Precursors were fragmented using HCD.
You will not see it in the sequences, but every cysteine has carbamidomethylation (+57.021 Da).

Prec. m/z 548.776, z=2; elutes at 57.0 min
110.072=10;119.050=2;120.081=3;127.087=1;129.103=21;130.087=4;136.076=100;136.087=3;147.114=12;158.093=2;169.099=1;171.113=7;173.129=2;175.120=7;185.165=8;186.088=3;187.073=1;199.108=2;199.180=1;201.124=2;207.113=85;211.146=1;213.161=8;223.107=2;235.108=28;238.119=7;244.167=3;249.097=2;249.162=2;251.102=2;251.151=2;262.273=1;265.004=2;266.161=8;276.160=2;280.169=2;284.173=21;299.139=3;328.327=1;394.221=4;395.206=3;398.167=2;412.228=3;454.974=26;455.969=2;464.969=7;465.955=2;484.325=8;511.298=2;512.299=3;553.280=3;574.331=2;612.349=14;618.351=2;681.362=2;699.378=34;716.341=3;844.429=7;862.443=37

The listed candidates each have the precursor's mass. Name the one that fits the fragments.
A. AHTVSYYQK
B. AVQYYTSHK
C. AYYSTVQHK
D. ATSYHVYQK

C fits best.

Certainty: very high
Peak identities: 110.072 H immonium | 129.103 y1-H2O+ | 130.087 y1-NH3+ | 136.076 Y immonium | 147.114 y1+ | 173.129 int TV-CO | 201.124 int TV | 207.113 a2+ | 223.107 int YS-CO | 235.108 b2+ | 251.102 int YS | 266.161 y2-H2O+ | 284.173 y2+ | 394.221 y3-H2O+ | 395.206 y3-NH3+ | 398.167 b3+ | 412.228 y3+ | 511.298 y4+ | 612.349 y5+ | 681.362 y6-H2O+ | 699.378 y6+ | 844.429 y7-H2O+ | 862.443 y7+